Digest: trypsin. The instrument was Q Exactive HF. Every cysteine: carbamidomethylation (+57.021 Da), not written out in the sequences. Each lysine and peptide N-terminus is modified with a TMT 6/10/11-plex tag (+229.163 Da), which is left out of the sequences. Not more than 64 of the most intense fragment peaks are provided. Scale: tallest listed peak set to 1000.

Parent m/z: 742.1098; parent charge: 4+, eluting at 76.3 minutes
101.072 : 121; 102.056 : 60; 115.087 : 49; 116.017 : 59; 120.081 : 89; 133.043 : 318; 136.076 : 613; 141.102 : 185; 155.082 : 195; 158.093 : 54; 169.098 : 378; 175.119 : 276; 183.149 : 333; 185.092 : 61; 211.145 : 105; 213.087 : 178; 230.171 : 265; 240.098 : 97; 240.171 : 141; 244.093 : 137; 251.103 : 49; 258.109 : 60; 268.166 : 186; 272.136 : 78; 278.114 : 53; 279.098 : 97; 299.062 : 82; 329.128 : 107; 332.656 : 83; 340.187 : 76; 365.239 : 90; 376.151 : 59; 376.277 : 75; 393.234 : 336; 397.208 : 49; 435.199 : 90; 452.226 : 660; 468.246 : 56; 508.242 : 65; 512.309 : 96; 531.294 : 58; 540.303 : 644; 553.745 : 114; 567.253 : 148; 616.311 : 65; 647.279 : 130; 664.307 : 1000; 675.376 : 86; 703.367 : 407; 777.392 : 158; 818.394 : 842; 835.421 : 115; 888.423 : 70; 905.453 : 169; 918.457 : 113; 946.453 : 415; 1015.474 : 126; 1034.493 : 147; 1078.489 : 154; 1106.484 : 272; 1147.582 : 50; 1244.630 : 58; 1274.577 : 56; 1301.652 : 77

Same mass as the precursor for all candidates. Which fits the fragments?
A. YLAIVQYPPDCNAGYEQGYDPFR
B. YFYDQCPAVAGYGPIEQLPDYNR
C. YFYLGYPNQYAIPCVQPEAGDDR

B: YFYDQCPAVAGYGPIEQLPDYNR. In terms of matched b and y ions, the counts are 2 for A, 18 for B and 4 for C.

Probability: 99%
Peak labels: [(664.307, "y(5)+"), (818.394, "b(4)+"), (452.226, "y(3)+"), (540.303, "b(2)+"), (136.076, "Imm-Y"), (946.453, "b(5)+"), (703.367, "b(3)+"), (169.098, "int PA"), (393.234, "b(1)+"), (183.149, "int PI-CO"), (133.043, "Imm-C(cam)"), (175.119, "y(1)+"), (1106.484, "b(6)+"), (230.171, "cleaved tag"), (155.082, "int GP"), (268.166, "int PAV"), (141.102, "int PA-CO"), (213.087, "int PD"), (905.453, "y(7)+"), (777.392, "y(6)+"), (1078.489, "a(6)+"), (567.253, "y(4)+"), (1034.493, "y(8)+"), (244.093, "int DQ"), (647.279, "y(5)-NH3+"), (101.072, "Imm-Q"), (918.457, "a(5)+"), (329.128, "int CPA"), (211.145, "int PI"), (279.098, "int YD"), (240.098, "int EQ-H2O"), (512.309, "a(2)+"), (435.199, "y(3)-NH3+"), (365.239, "a(1)+"), (120.081, "Imm-F"), (675.376, "a(3)+"), (332.656, "y(5)++"), (272.136, "y(2)-NH3+"), (1301.652, "y(11)+"), (340.187, "int PIE"), (888.423, "y(7)-NH3+"), (185.092, "int PD-CO"), (102.056, "Imm-E"), (258.109, "int EQ"), (376.151, "int PDY"), (1244.630, "y(10)+"), (468.246, "int PIEQ"), (1274.577, "b(8)+"), (158.093, "y(1)-NH3+"), (278.114, "int YN"), (1147.582, "y(9)+"), (397.208, "int GPIE"), (251.103, "int YD-CO")]